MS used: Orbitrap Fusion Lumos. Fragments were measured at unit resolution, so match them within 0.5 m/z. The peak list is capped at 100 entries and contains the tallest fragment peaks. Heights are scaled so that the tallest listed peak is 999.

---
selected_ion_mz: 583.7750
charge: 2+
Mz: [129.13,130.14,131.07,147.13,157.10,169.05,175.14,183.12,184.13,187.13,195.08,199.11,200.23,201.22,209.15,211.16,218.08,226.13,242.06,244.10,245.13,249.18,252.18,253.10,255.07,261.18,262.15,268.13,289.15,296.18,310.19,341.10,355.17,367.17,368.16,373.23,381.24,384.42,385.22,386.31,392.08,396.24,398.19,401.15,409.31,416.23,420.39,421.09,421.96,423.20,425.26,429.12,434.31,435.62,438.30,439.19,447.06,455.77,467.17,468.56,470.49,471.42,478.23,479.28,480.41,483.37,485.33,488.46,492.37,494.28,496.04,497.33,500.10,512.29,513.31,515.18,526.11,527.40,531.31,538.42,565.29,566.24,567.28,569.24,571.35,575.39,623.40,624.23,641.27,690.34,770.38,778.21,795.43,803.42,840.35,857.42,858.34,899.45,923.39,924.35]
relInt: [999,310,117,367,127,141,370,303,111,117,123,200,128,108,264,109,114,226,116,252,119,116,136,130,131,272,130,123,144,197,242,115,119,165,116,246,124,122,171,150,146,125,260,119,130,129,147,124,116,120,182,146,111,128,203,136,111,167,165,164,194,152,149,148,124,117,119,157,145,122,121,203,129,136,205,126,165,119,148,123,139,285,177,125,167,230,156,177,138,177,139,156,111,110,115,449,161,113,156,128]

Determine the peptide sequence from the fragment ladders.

Charge 2+ and m/z 583.7750 put the neutral mass of the precursor at 1165.535 Da.

y series, read from the C-terminus, beginning at water plus a proton (19.018):
y1 147.13: +128.11 = K/Q
y2 261.18: +114.05 = N
y3 398.19: +137.01 = H
y4 513.31: +115.12 = D
y5 641.27: +127.96 = K/Q
y6 770.38: +129.11 = E
y7 857.42: +87.04 = S
The gap from the last y ion to the whole peptide (MH+) is 309.12, which corresponds to residues not identified by this step

b series (read from the N-terminus; start 1.007, a proton):
b2 211.16: +210.15 = possibly L/I + P (order not shown)
b3 310.19: +99.03 = V

Together the steps give (210.15 Da)VSE(K/Q)DHN(K/Q), with each open stretch written as its mass.

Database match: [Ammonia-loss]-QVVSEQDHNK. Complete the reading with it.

[Ammonia-loss]-QV weighs 210.100, for the gap of 210.15.
Calculated mass 1165.536 Da; observed 1165.535 Da.

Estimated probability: 99%
Identified fragments:
| m/z | ion |
|---|---|
| 147.13 | y1 |
| 261.18 | y2 |
| 398.19 | y3 |
| 513.31 | y4 |
| 641.27 | y5 |
| 770.38 | y6 |
| 857.42 | y7 |
| 211.16 | b2 |
| 310.19 | b3 |
| 129.13 | y1-H2O |
| 244.10 | y2-NH3 |
| 381.24 | y3-NH3 |
| 183.12 | a2 |
| 858.34 | y7 isotope |